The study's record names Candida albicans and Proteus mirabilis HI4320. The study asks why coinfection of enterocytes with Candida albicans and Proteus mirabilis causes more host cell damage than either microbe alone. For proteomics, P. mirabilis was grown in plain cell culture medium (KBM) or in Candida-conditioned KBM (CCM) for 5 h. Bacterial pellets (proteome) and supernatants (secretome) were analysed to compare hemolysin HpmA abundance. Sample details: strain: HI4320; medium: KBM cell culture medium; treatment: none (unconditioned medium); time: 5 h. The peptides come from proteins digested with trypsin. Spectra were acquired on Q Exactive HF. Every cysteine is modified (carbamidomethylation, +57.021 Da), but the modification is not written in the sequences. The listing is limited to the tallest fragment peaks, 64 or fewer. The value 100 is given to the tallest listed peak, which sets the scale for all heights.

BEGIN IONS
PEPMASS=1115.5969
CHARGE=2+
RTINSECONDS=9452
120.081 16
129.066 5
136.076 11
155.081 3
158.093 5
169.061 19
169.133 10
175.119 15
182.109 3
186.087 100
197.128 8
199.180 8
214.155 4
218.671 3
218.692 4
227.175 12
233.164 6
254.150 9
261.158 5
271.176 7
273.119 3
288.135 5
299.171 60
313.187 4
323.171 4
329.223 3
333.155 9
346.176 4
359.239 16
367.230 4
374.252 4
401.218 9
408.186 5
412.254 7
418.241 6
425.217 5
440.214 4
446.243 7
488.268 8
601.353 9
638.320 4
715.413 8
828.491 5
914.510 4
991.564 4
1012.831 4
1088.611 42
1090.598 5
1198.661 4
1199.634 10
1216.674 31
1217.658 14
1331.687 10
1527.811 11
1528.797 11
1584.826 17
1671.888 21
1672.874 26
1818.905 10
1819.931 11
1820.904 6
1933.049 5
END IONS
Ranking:
1) GQILFSGPVDQPYLNIEAIR, probability 0.99
Modified residues: none | Precursor mass error: -0.1 ppm | Intensity explained: 71% | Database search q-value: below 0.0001 | From protein: Exported protein (PMI3391, B4F292) | Precursor neutral mass: 2229.179 Da
Interpreted peaks:
m/z 120.081: immonium F
m/z 136.076: immonium Y
m/z 155.081: internal-GP
m/z 158.093: a2
m/z 169.061: b2-NH3
m/z 169.133: internal-PV-CO
m/z 175.119: y1
m/z 186.087: b2
m/z 197.128: internal-PV
m/z 199.180: internal-IL-CO
m/z 227.175: internal-IL
m/z 233.164: internal-LF-CO
m/z 254.150: internal-GPV
m/z 261.158: internal-LF
m/z 271.176: a3
m/z 299.171: b3
m/z 359.239: y3
m/z 412.254: b4
m/z 440.214: internal-PVDQ
m/z 715.413: y6
m/z 828.491: y7
m/z 991.564: y8
m/z 1088.611: y9
m/z 1198.661: y10-H2O
m/z 1199.634: y10-NH3
m/z 1216.674: y10
m/z 1331.687: y11
m/z 1527.811: y13
m/z 1584.826: y14
m/z 1671.888: y15
m/z 1818.905: y16